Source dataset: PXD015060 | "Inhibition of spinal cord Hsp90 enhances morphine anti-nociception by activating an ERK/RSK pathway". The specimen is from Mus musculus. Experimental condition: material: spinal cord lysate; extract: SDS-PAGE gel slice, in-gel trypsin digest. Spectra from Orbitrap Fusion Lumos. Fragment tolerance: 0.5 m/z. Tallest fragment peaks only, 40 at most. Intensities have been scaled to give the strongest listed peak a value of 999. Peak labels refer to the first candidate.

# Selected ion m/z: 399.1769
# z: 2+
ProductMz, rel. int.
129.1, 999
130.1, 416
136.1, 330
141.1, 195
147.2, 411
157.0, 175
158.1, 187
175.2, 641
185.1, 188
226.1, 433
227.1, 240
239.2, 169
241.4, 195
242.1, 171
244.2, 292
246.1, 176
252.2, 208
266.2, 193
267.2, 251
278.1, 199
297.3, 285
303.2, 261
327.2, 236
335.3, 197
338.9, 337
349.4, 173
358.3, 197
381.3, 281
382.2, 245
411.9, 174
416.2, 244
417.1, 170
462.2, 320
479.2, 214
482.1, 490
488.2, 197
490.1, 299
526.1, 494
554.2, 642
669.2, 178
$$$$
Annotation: 129.1 (y1-H2O); 147.2 (y1); 226.1 (y2-H2O); 244.2 (y2); 416.2 (y4); 554.2 (b5)
Proposed peptides:
  ET[Phospho]ATAPK [60%]
Measured neutral mass: 796.339 Da